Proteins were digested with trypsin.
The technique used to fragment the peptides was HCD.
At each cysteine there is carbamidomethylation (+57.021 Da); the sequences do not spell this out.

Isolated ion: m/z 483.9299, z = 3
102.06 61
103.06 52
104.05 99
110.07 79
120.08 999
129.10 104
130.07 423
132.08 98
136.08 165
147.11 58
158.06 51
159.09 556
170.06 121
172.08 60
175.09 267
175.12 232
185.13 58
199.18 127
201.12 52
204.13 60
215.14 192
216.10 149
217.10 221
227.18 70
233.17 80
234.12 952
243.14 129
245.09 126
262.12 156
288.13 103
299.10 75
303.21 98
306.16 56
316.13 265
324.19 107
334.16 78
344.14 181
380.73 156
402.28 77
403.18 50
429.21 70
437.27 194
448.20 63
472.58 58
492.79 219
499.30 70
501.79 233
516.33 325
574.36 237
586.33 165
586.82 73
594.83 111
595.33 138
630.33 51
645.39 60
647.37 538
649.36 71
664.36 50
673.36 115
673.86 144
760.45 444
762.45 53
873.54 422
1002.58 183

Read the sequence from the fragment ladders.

Given a precursor m/z of 483.9299 and a charge of 3+, the neutral mass equals 1448.768 Da.

y series, read from the C-terminus, beginning at water plus a proton (19.018):
y1 175.12: +156.10 = R
y2 303.21: +128.09 = K
y3 402.28: +99.07 = V
y4 516.33: +114.05 = N
y5 647.37: +131.04 = M
y6 760.45: +113.08 = L/I
y7 873.54: +113.09 = L/I
y8 1002.58: +129.04 = E
Delta (MH+ - last y): 447.20 = a stretch of undetermined residues

b ions read from the N-terminal end; the starting point is a proton (1.007):
b2 262.12: +261.11 = a gap (could be F + N, in either order)
b3 448.20: +186.08 = W

From these steps alone: {261.11}WELLMNVKR. I and L are not distinguished.

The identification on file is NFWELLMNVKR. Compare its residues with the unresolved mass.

261.11: NF, 261.111 by calculation
The peptide's calculated mass is 1448.760 Da.

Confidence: very high
Assigned peaks: 120.08 is imm F, 234.12 is a2, 159.09 is imm W, 647.37 is y5, 760.45 is y6, 873.54 is y7, 516.33 is y4, 316.13 is int. WE, 501.79 is y8++, 175.12 is y1, 492.79 is y8-H2O++, 437.27 is y7++, 215.14 is int. EL-CO, 1002.58 is y8, 586.33 is y9-NH3++, 262.12 is b2, 380.73 is y6++, 595.33 is y9++ isotope, 243.14 is int. EL, 199.18 is int. LL-CO, 245.09 is b2-NH3, 594.83 is y9++, 324.19 is y5++, 288.13 is int. WE-CO, 104.05 is imm M, 303.21 is y2, 334.16 is int. FW, 402.28 is y3, 227.18 is int. LL, 499.30 is y4-NH3, 429.21 is int. WEL, 448.20 is b3, 102.06 is imm E, 306.16 is int. FW-CO